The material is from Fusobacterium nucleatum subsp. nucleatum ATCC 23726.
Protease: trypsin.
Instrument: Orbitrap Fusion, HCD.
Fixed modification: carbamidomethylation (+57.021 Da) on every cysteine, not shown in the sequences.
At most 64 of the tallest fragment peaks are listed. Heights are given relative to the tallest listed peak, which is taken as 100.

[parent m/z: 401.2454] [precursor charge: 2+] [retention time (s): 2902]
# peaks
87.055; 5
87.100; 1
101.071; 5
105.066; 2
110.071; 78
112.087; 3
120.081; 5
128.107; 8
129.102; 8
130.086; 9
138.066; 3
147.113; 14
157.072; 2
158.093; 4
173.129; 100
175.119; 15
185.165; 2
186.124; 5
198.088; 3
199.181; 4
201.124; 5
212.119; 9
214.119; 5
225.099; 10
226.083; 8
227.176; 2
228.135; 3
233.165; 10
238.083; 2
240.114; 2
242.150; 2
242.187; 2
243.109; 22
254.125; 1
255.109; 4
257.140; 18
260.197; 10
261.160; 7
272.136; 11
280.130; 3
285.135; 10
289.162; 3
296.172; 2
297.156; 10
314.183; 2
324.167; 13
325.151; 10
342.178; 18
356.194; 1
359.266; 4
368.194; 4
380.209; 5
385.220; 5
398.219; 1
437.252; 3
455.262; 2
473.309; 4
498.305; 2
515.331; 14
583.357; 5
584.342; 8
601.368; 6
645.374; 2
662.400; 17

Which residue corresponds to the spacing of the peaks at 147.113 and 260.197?
That is a gap of 113.084, so it matches leucine or isoleucine (L/I) (residue mass 113.084).

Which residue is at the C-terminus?
The residue is lysine (K).

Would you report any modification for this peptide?
No, there is none to report.

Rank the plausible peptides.
SIQNVIK, probability 99%

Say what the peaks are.
y1	147.11
y2	260.20
y3	359.27
y4	473.31
y5	601.37
b2	201.12
y1-H2O	129.10
y1-NH3	130.09
y2-H2O	242.19
y5-NH3	584.34
a2	173.13
QNV internal	342.18
IQN internal	356.19
IQNV internal	455.26
Imm-N	87.06
Imm-Q	101.07

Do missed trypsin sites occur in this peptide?
Zero.

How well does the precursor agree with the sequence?
We calculate m/z 401.2451, so the error is +0.8 ppm.

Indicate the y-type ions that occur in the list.
y1, y2, y3, y4 and y5.